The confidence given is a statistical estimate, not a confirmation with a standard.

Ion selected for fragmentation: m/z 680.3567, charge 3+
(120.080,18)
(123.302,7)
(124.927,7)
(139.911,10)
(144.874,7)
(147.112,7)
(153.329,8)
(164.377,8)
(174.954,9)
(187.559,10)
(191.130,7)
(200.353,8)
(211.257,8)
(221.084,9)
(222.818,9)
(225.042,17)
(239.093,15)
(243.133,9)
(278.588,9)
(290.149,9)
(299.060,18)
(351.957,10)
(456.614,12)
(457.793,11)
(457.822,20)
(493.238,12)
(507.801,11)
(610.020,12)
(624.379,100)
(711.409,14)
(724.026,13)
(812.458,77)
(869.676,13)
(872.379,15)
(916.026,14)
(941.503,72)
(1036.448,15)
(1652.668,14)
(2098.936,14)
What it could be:
1. QQNPEFQLIETSPPLAAR [strong]
Modified residues: none
Calculated mass: 2038.0484 Da
Matched intensity: 47%
Bond coverage: 5 of 17
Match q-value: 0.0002
Protein: Multiple C2 domain and transmembrane region protein 6 (MCTP6, Q9SKA3)
Organism: Arabidopsis thaliana
Stretches of unproven order: Q1-Q7, P13-R18
Assigned peaks: 624.379 is y6 | 711.409 is y7 | 812.458 is y8 | 941.503 is y9 | 872.379 is b7 | 243.133 is IE internal | 120.080 is immonium F

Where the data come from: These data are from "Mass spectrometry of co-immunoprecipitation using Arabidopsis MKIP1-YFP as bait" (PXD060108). Sample organism: Arabidopsis thaliana. Soluble leaf proteins immunoprecipitated with anti-YFP µMACS beads; TCA precipitation, microwave trypsin digestion, optional Phoenix cleanup; nanoAcquity C18 90-min gradient, Q Exactive DDA top12 HCD; MaxQuant. Sample conditions: strain: Col-0; extract: anti-YFP co-immunoprecipitate. Enzyme: trypsin. Instrument = Q Exactive. The software merged each recognised isotope cluster into one peak at charge 1.